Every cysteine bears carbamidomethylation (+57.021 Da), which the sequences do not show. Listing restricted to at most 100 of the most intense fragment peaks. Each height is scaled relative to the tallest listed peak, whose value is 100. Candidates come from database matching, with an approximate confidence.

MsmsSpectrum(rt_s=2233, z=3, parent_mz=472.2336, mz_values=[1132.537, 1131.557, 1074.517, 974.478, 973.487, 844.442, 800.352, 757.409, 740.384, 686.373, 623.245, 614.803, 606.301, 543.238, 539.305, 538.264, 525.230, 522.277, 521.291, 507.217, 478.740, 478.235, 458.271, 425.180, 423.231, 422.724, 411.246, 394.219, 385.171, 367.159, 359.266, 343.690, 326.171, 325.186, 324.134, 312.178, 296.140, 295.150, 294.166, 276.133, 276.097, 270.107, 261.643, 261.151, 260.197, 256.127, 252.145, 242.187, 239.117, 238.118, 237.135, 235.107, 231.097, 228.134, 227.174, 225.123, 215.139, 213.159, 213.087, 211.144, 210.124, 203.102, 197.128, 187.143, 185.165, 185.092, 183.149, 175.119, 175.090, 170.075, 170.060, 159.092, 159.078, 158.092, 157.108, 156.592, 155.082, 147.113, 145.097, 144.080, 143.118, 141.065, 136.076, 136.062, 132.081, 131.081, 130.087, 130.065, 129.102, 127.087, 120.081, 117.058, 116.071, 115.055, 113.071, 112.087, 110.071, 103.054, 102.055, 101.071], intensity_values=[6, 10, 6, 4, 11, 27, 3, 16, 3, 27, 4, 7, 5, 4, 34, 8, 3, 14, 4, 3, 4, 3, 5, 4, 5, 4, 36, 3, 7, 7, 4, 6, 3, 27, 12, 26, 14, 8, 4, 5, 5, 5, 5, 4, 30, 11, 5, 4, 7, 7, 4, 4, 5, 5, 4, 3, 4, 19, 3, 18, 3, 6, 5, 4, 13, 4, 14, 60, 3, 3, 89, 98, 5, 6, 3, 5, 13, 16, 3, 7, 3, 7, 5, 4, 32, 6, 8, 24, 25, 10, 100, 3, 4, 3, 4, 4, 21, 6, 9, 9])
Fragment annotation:
175.119  y1+ +R
312.178  y2+ +H
156.592  y2++
411.246  y3+ +V
539.305  y4+ +Q
686.373  y5+ +F
343.690  y5++
757.409  y6+ +A
844.442  y7+ +S
422.724  y7++
973.487  y8+ +E
1131.557  y10+ +GT
614.803  y11++ +P
157.108  y1-H2O+
158.092  y1-NH3+
294.166  y2-H2O+
295.150  y2-NH3+
394.219  y3-NH3+
521.291  y4-H2O+
522.277  y4-NH3+
261.643  y4-NH3++
740.384  y6-NH3+
478.235  y8-H2O++
127.087  int. PG-CO
131.081  int. GT-CO
141.065  int. GT-H2O
155.082  int. PG
159.078  int. GT
203.102  int. TE-CO
213.087  int. TE-H2O
228.134  int. QV
231.097  int. TE
237.135  int. VH
238.118  int. PGT-H2O
256.127  int. PGT
276.133  int. FQ
385.171  int. PGTE
543.238  int. PGTESA
101.071  imm(Q)
102.055  imm(E)
110.071  imm(H)
112.087  imm(R-NH3)
120.081  imm(F)
159.092  imm(W)
Interpretation: WPGTESAFQVHR (99%)
Modified residues: none; Calculated monoisotopic mass: 1413.6789 Da; Precursor error: +0.0 ppm; Intensity explained: 56%; Bond coverage: 10 of 11; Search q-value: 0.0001; Organism: Escherichia coli; Order not fixed by the main ion series: G3-T4

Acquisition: Source species: Escherichia coli. Protease for the digest: trypsin. MS2 spectra: HCD, acquired on Q Exactive.